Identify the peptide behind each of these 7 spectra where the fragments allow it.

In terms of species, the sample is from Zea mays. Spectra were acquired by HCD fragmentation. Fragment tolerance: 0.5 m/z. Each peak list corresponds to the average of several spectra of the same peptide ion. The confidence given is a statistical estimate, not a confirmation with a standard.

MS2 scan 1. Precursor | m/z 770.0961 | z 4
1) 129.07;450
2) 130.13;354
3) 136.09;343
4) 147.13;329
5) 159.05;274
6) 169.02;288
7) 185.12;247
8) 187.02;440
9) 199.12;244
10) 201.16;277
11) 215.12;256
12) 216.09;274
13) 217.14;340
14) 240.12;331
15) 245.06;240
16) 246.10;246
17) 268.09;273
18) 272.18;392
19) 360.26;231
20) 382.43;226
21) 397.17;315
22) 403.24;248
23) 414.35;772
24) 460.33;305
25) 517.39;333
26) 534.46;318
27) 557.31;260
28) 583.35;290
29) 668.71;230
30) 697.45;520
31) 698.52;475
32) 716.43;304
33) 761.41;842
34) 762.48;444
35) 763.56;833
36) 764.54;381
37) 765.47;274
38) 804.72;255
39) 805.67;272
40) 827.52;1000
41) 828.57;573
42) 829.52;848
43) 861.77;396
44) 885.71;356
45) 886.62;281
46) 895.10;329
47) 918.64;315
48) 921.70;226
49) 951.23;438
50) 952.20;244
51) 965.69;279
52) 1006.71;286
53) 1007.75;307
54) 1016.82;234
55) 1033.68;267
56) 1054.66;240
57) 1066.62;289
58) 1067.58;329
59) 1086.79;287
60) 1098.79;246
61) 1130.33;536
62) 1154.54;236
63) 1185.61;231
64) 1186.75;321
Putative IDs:
  EGVEC[Carbamidomethyl]MLSC[Carbamidomethyl]GLWLHNADYDPM[Oxidation]THVVK (probable, 90%)
Chemical formula: C132H201N35O42S4 | Intensity explained: 30%
Annotation:
147.13 → y1
246.10 → y2
583.35 → y5
827.52 → y7
414.35 → y7++
921.70 → y15++
1006.71 → y17++
1086.79 → y18++
1130.33 → y19++
1186.75 → y20++
187.02 → b2
1066.62 → b9
129.07 → y1-H2O
169.02 → b2-H2O
268.09 → b3-H2O
397.17 → b4-H2O
557.31 → b5-H2O
136.09 → imm. Y

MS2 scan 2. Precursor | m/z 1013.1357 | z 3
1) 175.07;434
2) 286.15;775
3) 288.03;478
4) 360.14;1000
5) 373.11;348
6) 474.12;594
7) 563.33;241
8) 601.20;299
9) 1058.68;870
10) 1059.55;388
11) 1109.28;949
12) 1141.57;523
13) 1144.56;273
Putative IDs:
  AITSEDGM[Oxidation]TADWYYFEHAFLVDVVNK (probable, 90%)
Chemical formula: C139H197N31O44S | Intensity explained: 69%
Annotation:
360.14 → y3
288.03 → y5++
1141.57 → y10
1058.68 → y17++
1109.28 → y18++
286.15 → b3
373.11 → b4

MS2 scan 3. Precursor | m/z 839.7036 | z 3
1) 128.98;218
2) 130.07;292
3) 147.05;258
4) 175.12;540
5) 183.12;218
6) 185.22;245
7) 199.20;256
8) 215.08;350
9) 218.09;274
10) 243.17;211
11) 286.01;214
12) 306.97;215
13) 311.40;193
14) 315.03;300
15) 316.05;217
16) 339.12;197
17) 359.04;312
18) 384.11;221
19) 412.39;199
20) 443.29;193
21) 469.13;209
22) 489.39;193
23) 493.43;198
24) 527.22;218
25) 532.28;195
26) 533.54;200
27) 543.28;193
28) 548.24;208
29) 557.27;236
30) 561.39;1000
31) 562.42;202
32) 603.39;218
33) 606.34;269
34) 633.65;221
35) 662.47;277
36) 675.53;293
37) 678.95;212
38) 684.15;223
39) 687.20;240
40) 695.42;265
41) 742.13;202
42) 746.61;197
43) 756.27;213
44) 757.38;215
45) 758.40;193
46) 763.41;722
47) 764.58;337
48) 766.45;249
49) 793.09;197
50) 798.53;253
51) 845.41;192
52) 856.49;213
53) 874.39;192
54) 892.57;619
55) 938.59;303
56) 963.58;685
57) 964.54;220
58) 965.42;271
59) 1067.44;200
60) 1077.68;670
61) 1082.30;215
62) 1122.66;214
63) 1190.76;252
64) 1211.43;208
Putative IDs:
  EIGGS[Phospho]SMNGGEEVLNAETTPAFAR (uncertain, 45%)
  EIGGSS[Phospho]MNGGEEVLNAETTPAFAR (uncertain, 40%)
Annotation (best match):
175.12 → y1
561.39 → y5
662.47 → y6
763.41 → y7
892.57 → y8
963.58 → y9
1077.68 → y10
1190.76 → y11
243.17 → b2
856.49 → b8
562.42 → y5 13C
764.58 → y7 13C
964.54 → y9 13C

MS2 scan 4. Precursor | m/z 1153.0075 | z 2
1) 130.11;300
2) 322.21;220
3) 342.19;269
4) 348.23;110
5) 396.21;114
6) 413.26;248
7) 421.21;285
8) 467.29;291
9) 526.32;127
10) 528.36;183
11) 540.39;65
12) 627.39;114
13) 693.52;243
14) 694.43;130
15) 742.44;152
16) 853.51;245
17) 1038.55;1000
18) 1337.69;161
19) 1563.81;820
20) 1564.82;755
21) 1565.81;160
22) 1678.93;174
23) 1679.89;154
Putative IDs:
  ASYYAADPEDAIGGAC[Carbamidomethyl]GFGDLGK (probable, 90%)
Chemical formula: C100H145N25O36S | Intensity explained: 78%
Annotation:
693.52 → y7
853.51 → y8
1038.55 → y11
1337.69 → y14
1563.81 → y16
1678.93 → y17
322.21 → b3
627.39 → b6
742.44 → b7
130.11 → y1-NH3
467.29 → b4-H2O
528.36 → a5
694.43 → y7 13C
1564.82 → y16 13C
1679.89 → y17 13C

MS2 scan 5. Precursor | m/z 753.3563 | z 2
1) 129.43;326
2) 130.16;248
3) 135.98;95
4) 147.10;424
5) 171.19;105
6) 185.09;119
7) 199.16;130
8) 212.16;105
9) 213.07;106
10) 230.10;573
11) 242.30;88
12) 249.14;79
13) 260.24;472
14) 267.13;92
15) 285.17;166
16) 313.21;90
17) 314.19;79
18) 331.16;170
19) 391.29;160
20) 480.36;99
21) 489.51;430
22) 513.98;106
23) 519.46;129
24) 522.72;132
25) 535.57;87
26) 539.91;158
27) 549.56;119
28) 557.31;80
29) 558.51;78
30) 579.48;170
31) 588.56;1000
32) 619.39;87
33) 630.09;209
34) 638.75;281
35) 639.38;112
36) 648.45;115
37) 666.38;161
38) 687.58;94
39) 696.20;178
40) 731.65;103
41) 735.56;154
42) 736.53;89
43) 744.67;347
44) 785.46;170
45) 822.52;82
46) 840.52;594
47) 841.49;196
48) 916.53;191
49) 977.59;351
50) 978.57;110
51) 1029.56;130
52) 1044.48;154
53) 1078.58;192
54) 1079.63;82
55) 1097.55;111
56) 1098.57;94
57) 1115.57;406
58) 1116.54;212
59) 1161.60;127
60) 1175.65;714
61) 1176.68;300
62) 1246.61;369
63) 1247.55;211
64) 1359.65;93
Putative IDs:
  DNTPTHSSFGAMLK (secure, 99%)
Chemical formula: C64H100N18O22S | Intensity explained: 71%
Annotation:
147.10 → y1
260.24 → y2
391.29 → y3
519.46 → y5
840.52 → y8
977.59 → y9
489.51 → y9++
1078.58 → y10
539.91 → y10++
1175.65 → y11
588.56 → y11++
696.20 → y13++
230.10 → b2
331.16 → b3
1044.48 → b10
1115.57 → b11
1246.61 → b12
1359.65 → b13
130.16 → y1-NH3
242.30 → y2-H2O
648.45 → y6-H2O
579.48 → y11-H2O++
212.16 → b2-H2O
213.07 → b2-NH3
313.21 → b3-H2O
1097.55 → b11-H2O
666.38 → b6 or y6
744.67 → precursor-H2O++
841.49 → y8 13C
978.57 → y9 13C
1079.63 → y10 13C
1098.57 → b11-H2O 13C
1116.54 → b11 13C
1176.68 → y11 13C
1247.55 → b12 13C

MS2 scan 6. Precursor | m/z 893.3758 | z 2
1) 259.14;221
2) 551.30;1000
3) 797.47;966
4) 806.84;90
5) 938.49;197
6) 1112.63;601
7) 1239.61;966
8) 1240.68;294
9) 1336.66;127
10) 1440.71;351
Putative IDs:
  ESESNGASSDVTASGEMK (uncertain, 60%)
  another sequence or form (uncertain, 40%)
Annotation:
551.30 → y5
1239.61 → y13
1440.71 → y15
1336.66 → y14-NH3
1240.68 → y13 13C

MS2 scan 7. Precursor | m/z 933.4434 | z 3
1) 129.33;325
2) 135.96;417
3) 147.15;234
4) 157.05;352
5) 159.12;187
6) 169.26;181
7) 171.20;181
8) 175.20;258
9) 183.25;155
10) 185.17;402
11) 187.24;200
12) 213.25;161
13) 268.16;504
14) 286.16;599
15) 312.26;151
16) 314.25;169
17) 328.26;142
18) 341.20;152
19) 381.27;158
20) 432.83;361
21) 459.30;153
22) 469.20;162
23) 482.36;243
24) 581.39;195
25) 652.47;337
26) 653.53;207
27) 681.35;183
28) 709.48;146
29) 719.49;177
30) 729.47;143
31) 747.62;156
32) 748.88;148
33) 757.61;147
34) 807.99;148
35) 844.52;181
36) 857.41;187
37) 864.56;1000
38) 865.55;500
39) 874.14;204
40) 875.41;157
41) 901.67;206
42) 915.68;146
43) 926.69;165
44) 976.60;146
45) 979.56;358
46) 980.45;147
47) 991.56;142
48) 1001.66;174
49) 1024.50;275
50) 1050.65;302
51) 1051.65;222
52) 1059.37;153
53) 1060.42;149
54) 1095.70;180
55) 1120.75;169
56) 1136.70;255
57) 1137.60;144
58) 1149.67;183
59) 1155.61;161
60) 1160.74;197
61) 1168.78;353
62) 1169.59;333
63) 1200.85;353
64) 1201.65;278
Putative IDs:
  AITLPGQGEIMDM[Oxidation]M[Oxidation]EVADPDAVHAVR (favoured, 70%)
  AITLPGQGEIM[Oxidation]DMM[Oxidation]EVADPDAVHAVR (outside chance, 15%)
  AITLPGQGEIM[Oxidation]DM[Oxidation]MEVADPDAVHAVR (outside chance, 15%)
Annotation (best match):
175.20 → y1
482.36 → y4
581.39 → y5
652.47 → y6
864.56 → y8
432.83 → y8++
979.56 → y9
1050.65 → y10
1149.67 → y11
844.52 → y15++
1200.85 → y22++
185.17 → b2
286.16 → b3
328.26 → y3-NH3
381.27 → b4-H2O
901.67 → b17-H2O++ or y16-NH3++
865.55 → y8 13C
980.45 → y9 13C
1051.65 → y10 13C